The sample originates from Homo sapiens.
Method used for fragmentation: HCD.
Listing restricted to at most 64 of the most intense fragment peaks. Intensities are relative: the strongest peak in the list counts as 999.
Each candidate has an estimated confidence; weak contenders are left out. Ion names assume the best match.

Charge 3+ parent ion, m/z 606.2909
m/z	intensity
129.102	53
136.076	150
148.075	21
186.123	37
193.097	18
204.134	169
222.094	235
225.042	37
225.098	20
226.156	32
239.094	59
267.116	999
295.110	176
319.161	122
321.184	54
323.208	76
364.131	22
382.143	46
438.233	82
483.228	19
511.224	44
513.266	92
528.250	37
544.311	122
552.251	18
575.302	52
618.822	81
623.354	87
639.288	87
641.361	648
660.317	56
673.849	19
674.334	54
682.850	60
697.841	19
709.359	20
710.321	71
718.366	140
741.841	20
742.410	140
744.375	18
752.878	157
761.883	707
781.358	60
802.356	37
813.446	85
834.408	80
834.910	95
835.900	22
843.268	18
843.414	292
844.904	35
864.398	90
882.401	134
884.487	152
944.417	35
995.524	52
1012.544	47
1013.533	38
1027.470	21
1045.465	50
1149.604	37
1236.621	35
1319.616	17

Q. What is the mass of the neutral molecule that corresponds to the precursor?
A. It comes to 1815.851 Da, via (m/z − 1.00728) × 3.

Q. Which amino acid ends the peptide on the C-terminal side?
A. Lysine (K).

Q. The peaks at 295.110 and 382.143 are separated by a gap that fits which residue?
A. Measured gap 87.033 versus residue mass 87.032: a match to serine (S).

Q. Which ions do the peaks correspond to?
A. y2 +GK 204.134; y3 +D 319.161; y5 +PK 544.311; y6 +P 641.361; y6^2 321.184; y7 +T 742.410; y8 +A 813.446; y9 +A 884.487; y10 +Q 1012.544; y11 +H 1149.604; y11^2 575.302; y12 +S 1236.621; y12^2 618.822; y13^2 +Q 682.850; y14^2 +A 718.366; y15^2 +S 761.883; y16^2 +Y 843.414; b2 +MY 295.110; b3 +S 382.143; y1-H2O 129.102; y2-H2O 186.123; y6-H2O 623.354; y10-NH3 995.524; y13-H2O^2 673.849; y13-NH3^2 674.334; y14-H2O^2 709.359; y15-H2O^2 752.878; y16-H2O^2 834.408; y16-NH3^2 834.910; b3-H2O 364.131; a2 267.116; SH internal 225.098; PK internal 226.156; PPK internal 323.208; PPKD internal 438.233; imm. Y 136.076

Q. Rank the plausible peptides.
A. MYSAQSHQAATPPKDGK
ID confidence: 0.99

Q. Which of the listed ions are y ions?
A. y2, y3, y5, y6, y7, y8, y9, y10, y11, y12, y13, y14, y15 and y16.

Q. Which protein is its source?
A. G-protein coupled receptor family C group 5 member C (GPRC5C, Q9NQ84), residues 413 to 429.

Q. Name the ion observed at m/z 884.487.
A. Assignment for m/z 884.487: y9, i.e. the last 9 residues (AATPPKDGK), charge 1+.

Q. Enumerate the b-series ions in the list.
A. b2 and b3.